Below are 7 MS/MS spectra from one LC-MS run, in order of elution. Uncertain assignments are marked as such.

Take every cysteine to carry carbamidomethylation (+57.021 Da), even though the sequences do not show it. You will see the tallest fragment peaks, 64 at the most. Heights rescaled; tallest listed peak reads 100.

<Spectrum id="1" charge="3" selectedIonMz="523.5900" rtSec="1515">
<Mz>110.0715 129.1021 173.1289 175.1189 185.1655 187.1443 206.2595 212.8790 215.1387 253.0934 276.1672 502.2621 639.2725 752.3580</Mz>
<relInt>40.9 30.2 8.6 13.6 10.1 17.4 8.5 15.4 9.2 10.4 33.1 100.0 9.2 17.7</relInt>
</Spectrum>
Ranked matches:
- ISEAHDVLSDPETR (probable)
Elemental formula: C65H105N19O26 | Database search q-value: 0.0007 | From protein: Molecular chaperone DnaJ (MLI01_08060, A0A4Y4B2B9)
Marked peaks: immonium H 110.0715 | a2 173.1289 | y1 175.1189 | HD internal 253.0934 | y2 276.1672 | y4 502.2621 | b7 752.3580

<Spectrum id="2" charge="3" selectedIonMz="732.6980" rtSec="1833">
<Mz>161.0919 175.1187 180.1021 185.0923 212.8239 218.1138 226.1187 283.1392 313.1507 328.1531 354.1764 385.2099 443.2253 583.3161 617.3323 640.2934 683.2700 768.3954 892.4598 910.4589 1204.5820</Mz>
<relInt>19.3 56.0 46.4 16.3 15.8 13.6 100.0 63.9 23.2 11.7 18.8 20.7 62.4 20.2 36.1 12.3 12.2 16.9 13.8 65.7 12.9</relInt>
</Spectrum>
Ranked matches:
- AAKPQSPTEPSSTSPSLSPQGAA (possible)
Marked peaks: y2 161.0919 | y3 218.1138 | PQG internal 283.1392 | PQS internal 313.1507 | PQGA internal 354.1764 | SPSL internal 385.2099 | y5 443.2253 | b6 583.3161 | PQSPTE internal 640.2934 | b9-H2O 892.4598 | b9 910.4589

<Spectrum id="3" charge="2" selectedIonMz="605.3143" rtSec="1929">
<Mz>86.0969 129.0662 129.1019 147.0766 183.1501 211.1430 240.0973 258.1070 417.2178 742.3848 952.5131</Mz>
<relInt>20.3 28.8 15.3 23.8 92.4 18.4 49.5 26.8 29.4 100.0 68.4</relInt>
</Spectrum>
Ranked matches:
- EQPLPIDGQGR (probable)
Elemental formula: C51H84N16O18 | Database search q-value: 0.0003
Marked peaks: immonium L/I 86.0969 | PL-CO internal 183.1501 | PL internal 211.1430 | b2-H2O 240.0973 | b2 258.1070 | y4 417.2178 | y7 742.3848 | y9 952.5131

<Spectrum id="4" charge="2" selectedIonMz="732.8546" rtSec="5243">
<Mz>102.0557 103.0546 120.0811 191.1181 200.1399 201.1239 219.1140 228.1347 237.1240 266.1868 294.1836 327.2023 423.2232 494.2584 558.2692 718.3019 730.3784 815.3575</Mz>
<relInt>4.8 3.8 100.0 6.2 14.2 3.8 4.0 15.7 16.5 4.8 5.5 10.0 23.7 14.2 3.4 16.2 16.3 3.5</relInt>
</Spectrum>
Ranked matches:
- EQLEEWVQEFK (probable)
Elemental formula: C67H97N15O22 | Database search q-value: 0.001 | From protein: Uncharacterized protein (RSA3_12230, A0A147F616)
Marked peaks: a1 102.0557 | immonium F 120.0811 | VQ-CO internal 200.1399 | VQ internal 228.1347 | y2 294.1836 | y3 423.2232 | b6 815.3575

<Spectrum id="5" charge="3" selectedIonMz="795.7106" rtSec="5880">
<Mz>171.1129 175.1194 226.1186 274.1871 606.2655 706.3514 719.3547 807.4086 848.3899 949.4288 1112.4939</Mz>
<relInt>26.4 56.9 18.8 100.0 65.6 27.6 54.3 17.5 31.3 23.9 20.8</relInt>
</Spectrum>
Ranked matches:
- TPEDLDRAVEFYTELGCDVR (probable)
Elemental formula: C102H157N27O37S | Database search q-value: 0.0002 | From protein: 3,4-dihydroxyphenylacetate 2,3-dioxygenase (hpaD, A0ACD4B909)
Marked peaks: a2 171.1129 | y1 175.1194 | y2 274.1871 | y5 606.2655 | y6 719.3547 | y7 848.3899 | y8 949.4288 | y9 1112.4939

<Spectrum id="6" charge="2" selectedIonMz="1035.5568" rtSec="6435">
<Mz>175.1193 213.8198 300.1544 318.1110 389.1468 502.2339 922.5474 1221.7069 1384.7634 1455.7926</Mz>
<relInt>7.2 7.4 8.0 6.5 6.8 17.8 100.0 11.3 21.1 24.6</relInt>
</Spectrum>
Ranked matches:
- IADMAIAYDALPPQIAALGR (probable)
Elemental formula: C93H152N24O27S | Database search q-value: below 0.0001
Marked peaks: y1 175.1193 | b3 300.1544 | ADM internal 318.1110 | ADMA internal 389.1468 | b5 502.2339 | y9 922.5474 | y12 1221.7069 | y13 1384.7634 | y14 1455.7926

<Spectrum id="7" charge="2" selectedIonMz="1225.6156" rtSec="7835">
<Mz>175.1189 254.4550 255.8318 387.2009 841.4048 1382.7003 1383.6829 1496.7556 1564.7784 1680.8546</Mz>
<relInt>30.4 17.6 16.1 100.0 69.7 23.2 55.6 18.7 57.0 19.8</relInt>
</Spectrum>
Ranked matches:
- LDQGDLELALGELEIPELDPDR (possible)
Marked peaks: y1 175.1189 | y3 387.2009 | y7 841.4048 | y12 1382.7003 | b14 1496.7556

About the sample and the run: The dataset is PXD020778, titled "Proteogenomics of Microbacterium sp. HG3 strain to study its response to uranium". The sample was sourced from Microbacterium sp. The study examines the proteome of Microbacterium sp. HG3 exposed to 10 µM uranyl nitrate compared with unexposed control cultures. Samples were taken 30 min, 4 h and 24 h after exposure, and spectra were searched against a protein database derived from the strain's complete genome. Recorded for this sample: strain: HG3. Peptides were produced with trypsin as the protease. Run on Q Exactive HF.